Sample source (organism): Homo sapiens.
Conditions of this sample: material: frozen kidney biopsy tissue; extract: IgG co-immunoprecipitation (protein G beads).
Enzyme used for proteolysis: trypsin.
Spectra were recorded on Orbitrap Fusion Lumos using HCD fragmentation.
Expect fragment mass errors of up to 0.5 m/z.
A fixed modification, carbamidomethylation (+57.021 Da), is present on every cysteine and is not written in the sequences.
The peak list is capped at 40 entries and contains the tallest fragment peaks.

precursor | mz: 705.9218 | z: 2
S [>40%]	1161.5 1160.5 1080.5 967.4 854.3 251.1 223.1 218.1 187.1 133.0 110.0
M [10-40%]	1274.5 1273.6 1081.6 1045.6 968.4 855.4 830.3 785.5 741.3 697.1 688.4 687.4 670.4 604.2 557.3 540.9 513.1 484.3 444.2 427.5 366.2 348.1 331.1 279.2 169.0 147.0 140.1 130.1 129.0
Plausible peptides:
1) HLDFLDILLLAK (secure)
Modifications: none | Theoretical neutral mass: 1409.8282 Da | Bonds covered: 11 of 11 | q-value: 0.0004 | Measured neutral mass: 1409.829 Da | Order not shown by the fragments: none
Ions assigned: 129.0 is y_1-H2O, 147.0 is y_1, 218.1 is y_2, 223.1 is a_2, 251.1 is b_2, 331.1 is y_3, 348.1 is b_3-H2O, 366.2 is b_3, 444.2 is y_4, 484.3 is b_8++, 513.1 is b_4, 540.9 is b_9++, 557.3 is y_5, 670.4 is y_6, 697.1 is p-H2O++, 741.3 is b_6, 785.5 is y_7, 854.3 is b_7, 855.4 is b_7 13C, 967.4 is b_8, 968.4 is b_8 13C, 1045.6 is y_9, 1080.5 is b_9, 1081.6 is b_9 13C, 1160.5 is y_10, 1161.5 is y_10 13C, 1273.6 is y_11, 1274.5 is y_11 13C